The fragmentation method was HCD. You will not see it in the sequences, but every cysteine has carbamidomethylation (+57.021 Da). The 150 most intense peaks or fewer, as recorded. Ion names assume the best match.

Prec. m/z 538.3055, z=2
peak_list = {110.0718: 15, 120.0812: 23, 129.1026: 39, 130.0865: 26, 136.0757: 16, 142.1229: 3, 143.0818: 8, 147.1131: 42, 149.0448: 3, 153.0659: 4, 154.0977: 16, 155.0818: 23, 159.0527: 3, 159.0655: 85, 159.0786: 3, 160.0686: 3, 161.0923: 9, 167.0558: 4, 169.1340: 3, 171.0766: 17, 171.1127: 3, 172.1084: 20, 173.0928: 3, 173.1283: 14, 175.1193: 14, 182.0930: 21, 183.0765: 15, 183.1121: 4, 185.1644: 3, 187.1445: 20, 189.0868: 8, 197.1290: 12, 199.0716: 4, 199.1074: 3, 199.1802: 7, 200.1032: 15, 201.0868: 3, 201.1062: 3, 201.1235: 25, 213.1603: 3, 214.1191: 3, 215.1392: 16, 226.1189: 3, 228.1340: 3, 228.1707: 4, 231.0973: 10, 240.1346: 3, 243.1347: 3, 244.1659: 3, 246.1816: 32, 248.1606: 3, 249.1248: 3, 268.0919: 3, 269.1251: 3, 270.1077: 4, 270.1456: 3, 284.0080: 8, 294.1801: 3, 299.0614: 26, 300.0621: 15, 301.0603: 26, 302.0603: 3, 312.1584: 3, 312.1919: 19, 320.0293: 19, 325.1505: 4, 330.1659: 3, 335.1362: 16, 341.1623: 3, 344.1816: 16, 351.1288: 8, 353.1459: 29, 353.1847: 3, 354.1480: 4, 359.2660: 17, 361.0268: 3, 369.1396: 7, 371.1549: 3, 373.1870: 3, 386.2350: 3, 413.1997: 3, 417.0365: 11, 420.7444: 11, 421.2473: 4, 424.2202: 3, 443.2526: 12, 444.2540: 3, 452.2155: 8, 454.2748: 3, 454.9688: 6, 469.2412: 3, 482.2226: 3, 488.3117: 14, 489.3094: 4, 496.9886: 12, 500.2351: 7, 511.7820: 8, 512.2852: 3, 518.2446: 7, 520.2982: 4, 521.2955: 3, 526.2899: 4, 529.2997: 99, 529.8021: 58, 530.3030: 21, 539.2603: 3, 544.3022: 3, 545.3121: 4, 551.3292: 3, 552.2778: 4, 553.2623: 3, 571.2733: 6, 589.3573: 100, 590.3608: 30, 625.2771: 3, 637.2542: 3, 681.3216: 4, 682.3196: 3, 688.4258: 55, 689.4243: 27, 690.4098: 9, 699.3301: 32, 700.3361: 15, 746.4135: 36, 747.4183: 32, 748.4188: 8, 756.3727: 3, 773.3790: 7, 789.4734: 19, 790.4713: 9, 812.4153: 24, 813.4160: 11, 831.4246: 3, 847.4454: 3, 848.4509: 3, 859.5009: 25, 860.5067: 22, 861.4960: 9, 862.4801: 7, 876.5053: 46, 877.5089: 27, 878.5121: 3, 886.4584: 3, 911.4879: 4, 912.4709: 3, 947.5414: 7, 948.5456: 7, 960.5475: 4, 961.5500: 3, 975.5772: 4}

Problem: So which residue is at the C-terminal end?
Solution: Lysine, K.

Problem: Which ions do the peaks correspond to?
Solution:
129.10	y1-H2O
130.09	y1-NH3
147.11	y1
159.08	internal-AS
161.09	internal-ST-CO
171.08	internal-ST-H2O
172.11	a2
173.13	internal-TV-CO
182.09	b2-H2O
183.08	b2-NH3
183.11	internal-TV-H2O
185.16	internal-IV-CO
189.09	internal-ST
200.10	b2
201.11	b2 iso1
201.12	internal-TV
213.16	internal-IV
215.14	internal-EI-CO
228.17	y2-H2O
231.10	internal-TE
243.13	internal-EI
246.18	y2
269.13	b3-H2O
270.11	b3-NH3
312.16	internal-VTE-H2O
330.17	internal-VTE
344.18	internal-TEI
359.27	y3
371.15	b4-NH3
386.24	y7-H2O++
443.25	internal-VTEI
444.25	internal-VTEI iso1
469.24	b5-H2O
488.31	y4
529.30	precursor-H2O++
529.80	precursor-H2O++ iso1
530.30	precursor-H2O++ iso2
571.27	b6-NH3
589.36	y5
590.36	y5 iso1
688.43	y6
689.42	y6 iso1
699.33	b7-H2O
700.34	b7-H2O iso1
789.47	y7
790.47	y7 iso1
812.42	b8-H2O
813.42	b8-H2O iso1
876.51	y8
877.51	y8 iso1
878.51	y8 iso2
911.49	b9-H2O
912.47	b9-NH3
947.54	y9
948.55	y9 iso1

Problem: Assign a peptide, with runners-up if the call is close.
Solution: QASTVTEIVK
P(correct): 99%

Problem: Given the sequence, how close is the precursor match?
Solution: Expected m/z 538.3033; deviation +4.0 ppm.

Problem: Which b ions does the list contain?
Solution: b2.